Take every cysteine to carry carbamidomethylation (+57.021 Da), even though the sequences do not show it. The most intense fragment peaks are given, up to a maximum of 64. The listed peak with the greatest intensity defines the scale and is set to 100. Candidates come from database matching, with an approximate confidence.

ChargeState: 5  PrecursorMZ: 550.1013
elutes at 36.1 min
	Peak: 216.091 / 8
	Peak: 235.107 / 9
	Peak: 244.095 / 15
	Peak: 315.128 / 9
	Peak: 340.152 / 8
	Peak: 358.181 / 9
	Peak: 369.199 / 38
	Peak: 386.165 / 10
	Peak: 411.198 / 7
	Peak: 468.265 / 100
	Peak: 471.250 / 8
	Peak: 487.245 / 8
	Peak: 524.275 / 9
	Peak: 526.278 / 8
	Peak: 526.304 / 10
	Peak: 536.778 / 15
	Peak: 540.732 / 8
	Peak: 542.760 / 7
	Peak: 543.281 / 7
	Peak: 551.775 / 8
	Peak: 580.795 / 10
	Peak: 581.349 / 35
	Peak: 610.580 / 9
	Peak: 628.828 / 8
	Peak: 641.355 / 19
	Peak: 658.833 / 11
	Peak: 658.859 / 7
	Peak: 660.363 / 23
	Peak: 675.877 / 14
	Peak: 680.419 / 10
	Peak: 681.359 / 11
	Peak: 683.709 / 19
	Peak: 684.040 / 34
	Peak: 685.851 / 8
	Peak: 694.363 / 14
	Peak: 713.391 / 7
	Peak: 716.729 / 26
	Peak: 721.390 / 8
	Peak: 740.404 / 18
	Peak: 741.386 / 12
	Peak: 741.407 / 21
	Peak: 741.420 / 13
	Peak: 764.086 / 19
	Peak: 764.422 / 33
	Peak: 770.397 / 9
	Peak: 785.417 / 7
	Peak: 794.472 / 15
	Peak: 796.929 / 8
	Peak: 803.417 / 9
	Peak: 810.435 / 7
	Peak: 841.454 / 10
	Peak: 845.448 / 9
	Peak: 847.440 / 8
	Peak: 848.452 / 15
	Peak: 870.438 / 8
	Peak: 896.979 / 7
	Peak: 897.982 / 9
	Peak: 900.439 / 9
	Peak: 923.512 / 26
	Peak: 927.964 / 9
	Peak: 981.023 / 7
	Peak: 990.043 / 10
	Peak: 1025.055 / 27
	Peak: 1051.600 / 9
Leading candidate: VLNEAAVAGKVDDLEGLKENVIVGHR isolated at M+1
Confidence: low
Close rivals: VLN(deam)EAAVAGKVDDLEGLKENVIVGHR [very low]
Protein: DNA-directed RNA polymerase subunit beta' (rpoC, A0A444W0W1)
Neutral mass: 2745.470 Da (M+1 peak)
Annotated peaks for the leading candidate:
ion	m/z
internal NEA	315.128
y3	369.199
internal NEAA	386.165
y4	468.265
y9(2+)	526.304
y5	581.349
y12(2+)	675.877
y6	680.419
y19(3+)	683.709
y19(3+)+i	684.040
y20(3+)	716.729
y21(3+)	740.404
y22(3+)	764.086
y22(3+)+i	764.422
y15(2+)	847.440
y16(2+)	896.979
y8	923.512
y18-NH3(2+)	981.023
y19(2+)	1025.055
y9	1051.600

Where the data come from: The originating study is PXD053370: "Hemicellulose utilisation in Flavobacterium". The sample is from Flavobacterium sp. F52. Recorded for this sample: material: whole cells; medium: minimal A medium with glucose. The peptides come from proteins digested with trypsin. Measured on Orbitrap Fusion.